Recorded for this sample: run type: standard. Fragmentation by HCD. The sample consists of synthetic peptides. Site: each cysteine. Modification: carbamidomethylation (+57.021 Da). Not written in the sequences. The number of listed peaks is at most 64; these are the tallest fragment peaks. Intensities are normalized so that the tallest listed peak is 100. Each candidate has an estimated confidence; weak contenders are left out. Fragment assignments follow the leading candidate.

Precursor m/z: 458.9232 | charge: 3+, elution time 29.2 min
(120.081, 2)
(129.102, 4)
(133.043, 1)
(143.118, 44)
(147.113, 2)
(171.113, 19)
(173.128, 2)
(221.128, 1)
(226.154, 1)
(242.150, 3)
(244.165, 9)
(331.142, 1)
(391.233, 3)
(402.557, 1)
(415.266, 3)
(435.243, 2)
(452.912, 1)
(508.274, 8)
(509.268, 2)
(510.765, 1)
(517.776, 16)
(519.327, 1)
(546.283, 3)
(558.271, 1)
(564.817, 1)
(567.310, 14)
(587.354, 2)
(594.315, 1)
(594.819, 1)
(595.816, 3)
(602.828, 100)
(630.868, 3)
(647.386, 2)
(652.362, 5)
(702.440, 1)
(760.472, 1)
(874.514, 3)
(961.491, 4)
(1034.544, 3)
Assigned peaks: y10 2+ 602.828; a2 143.118; b2 171.113; y8 2+ 517.776; y9 2+ 567.310; y2 244.165; y11 2+ 652.362; y1-H2O 129.102; y8 1034.544; y3 391.233; y7 874.514; b3 242.150; immonium F 120.081; y1 147.113; y8-NH3 2+ 509.268; y5 647.386; y11 3+ 435.243; y4 519.327; immonium C(cam) 133.043; y6 760.472; int AVC 331.142; y10-NH3 2+ 13C 594.819; y10-NH3 2+ 594.315; y2-H2O 226.154
Peptide call: AVAVCNLQKFPK
P(correct): 0.99
Formula: C62H103N17O16S
Calculated mass: 1373.7489 Da
Error: -0.9 ppm
Explained intensity: 87%
Order taken from the database: none